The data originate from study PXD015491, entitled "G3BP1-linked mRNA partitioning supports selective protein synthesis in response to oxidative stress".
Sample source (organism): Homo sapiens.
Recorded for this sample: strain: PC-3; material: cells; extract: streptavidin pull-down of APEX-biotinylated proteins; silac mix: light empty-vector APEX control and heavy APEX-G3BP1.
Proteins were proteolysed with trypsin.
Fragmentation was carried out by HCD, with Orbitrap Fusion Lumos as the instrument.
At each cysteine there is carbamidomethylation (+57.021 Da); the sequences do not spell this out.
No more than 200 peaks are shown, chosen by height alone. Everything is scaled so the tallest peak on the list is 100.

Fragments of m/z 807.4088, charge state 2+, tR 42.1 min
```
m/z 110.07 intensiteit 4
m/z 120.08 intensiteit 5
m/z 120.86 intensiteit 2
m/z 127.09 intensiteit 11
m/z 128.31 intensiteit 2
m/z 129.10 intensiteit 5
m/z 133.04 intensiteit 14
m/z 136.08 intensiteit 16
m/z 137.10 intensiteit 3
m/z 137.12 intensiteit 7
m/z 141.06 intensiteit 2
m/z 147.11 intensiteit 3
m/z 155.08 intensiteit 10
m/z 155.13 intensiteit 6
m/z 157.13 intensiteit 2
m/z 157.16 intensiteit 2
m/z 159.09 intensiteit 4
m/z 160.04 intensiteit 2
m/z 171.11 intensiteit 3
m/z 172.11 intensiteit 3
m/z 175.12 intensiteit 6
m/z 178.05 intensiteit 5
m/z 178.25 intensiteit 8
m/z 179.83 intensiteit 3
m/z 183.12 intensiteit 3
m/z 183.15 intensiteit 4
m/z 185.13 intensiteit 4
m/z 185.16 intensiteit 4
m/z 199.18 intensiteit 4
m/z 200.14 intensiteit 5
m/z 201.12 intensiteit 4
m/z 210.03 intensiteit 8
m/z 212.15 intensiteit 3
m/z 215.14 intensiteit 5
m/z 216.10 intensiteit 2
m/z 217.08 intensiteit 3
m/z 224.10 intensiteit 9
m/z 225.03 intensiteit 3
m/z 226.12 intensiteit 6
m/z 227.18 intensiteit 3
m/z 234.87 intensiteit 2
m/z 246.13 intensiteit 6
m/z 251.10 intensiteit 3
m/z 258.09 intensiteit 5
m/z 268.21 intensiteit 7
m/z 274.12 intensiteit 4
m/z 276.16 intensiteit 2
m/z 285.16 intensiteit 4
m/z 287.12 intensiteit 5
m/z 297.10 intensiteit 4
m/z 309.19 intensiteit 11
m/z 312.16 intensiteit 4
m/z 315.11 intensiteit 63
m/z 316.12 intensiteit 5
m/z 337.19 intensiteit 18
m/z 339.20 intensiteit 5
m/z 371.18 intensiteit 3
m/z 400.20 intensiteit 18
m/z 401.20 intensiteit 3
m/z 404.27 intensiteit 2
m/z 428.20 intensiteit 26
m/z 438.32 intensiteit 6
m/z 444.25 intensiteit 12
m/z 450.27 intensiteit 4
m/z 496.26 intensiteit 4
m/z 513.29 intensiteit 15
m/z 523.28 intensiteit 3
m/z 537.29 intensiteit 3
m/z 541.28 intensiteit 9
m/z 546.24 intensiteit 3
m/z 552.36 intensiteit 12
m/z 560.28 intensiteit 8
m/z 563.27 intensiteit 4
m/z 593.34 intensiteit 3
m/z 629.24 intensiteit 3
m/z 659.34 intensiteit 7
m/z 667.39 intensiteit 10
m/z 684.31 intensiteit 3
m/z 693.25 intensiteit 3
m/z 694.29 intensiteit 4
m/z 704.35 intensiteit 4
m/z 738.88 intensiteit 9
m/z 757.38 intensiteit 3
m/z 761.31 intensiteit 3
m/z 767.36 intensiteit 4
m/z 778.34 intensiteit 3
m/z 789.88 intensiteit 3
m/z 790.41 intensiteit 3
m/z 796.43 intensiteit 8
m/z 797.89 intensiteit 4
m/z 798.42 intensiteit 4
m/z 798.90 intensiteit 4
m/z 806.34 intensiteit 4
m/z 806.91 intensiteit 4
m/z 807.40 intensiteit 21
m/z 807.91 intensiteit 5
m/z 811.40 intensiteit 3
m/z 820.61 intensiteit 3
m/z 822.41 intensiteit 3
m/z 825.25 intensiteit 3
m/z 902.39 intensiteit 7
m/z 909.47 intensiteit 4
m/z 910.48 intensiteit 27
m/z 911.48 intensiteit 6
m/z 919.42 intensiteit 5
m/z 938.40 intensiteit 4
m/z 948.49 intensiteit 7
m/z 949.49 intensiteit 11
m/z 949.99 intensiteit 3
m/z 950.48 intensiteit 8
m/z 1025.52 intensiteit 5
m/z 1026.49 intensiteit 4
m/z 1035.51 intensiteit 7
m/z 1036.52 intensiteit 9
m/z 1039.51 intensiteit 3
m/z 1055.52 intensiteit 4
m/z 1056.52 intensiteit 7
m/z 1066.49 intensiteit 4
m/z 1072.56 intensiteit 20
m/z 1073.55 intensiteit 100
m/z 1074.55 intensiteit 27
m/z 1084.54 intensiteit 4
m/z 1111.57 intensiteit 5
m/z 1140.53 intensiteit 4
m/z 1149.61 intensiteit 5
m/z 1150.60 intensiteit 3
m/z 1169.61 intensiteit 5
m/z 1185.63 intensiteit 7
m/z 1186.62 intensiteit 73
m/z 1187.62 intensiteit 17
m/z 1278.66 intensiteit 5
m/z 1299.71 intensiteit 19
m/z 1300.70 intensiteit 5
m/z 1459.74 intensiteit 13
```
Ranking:
1. GPCIIYNEDNGIIK[+8.0142]	99%
Mods: a heavy SILAC label on K14; Monoisotopic mass: 1612.8010 Da; Explained intensity: 57%; Bond coverage: 11 of 13; Protein: Large ribosomal subunit protein uL4 (RPL4, P36578); Location: 206-219; Observed mass: 1612.803 Da; Residues whose order the peaks leave open: G1-P2, G11-I12
Peak identities: 127.09: a2; 133.04: C(cam) immonium; 136.08: Y immonium; 137.12: y1-H2O; 155.08: b2; 155.13: y1; 171.11: GI internal; 199.18: II-CO internal; 227.18: II internal; 246.13: CI-CO internal; 258.09: PC internal; 268.21: y2; 274.12: CI internal; 285.16: NGI internal; 287.12: a3; 297.10: b3-H2O; 315.11: b3; 316.12: b3 13C; 371.18: PCI internal; 400.20: a4; 401.20: a4 13C; 428.20: b4; 438.32: y4; 513.29: a5; 523.28: b5-H2O; 541.28: b5; 552.36: y5; 667.39: y6; 704.35: b6; 796.43: y7; 910.48: y8; 911.48: y8 13C; 1055.52: y9-H2O; 1056.52: y9-NH3; 1073.55: y9; 1074.55: y9 13C; 1169.61: y10-NH3; 1186.62: y10; 1187.62: y10 13C; 1299.71: y11; 1300.70: y11 13C; 1459.74: y12